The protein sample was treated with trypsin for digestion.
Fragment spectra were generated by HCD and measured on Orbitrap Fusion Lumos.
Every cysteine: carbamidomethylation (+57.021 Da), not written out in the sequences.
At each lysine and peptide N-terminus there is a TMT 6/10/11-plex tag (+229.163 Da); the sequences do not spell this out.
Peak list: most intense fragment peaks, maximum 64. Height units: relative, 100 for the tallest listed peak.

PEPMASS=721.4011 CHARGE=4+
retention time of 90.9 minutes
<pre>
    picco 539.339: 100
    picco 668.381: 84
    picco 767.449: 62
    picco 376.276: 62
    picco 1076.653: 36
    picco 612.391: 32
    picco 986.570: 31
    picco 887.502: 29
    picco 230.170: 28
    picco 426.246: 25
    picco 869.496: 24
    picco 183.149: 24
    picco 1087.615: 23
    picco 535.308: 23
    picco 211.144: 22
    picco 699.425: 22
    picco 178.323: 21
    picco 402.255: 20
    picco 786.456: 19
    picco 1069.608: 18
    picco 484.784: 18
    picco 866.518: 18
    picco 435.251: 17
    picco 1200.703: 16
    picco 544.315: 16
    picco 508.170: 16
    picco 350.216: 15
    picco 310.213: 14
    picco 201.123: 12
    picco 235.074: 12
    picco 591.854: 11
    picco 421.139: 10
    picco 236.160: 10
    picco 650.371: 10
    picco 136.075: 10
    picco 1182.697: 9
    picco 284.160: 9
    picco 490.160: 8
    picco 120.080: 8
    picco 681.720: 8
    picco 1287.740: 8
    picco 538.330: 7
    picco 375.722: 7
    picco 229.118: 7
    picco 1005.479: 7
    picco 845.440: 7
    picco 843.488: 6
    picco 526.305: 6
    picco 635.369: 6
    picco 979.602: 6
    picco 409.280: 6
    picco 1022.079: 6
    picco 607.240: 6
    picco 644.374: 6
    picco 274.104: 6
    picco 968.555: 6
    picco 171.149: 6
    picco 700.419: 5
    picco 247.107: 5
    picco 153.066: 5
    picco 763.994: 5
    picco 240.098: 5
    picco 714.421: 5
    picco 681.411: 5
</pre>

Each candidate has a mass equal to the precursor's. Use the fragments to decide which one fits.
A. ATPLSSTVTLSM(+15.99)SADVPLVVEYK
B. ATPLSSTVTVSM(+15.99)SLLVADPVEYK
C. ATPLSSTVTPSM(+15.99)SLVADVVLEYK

A, that is, ATPLSSTVTLSM(+15.99)SADVPLVVEYK.

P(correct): 0.99
Annotated peaks: 376.276 y1; 539.339 y2; 668.381 y3; 767.449 y4; 866.518 y5; 979.602 y6; 1076.653 y7; 402.255 b2; 612.391 b4; 699.425 b5; 786.456 b6; 887.502 b7; 986.570 b8; 1087.615 b9; 1200.703 b10; 1287.740 b11; 650.371 y3-18; 681.411 b5-18; 869.496 b7-18; 968.555 b8-18; 1069.608 b9-18; 1182.697 b10-18; 183.149 internal-PL-28; 201.123 internal-LS; 211.144 internal-PL; 229.118 internal-VE; 235.074 internal-SM(+15.99); 274.104 internal-SAD; 310.213 internal-VPL; 409.280 internal-VPLV; 421.139 internal-M(+15.99)SAD; 136.075 imm(Y); 230.170 whole tag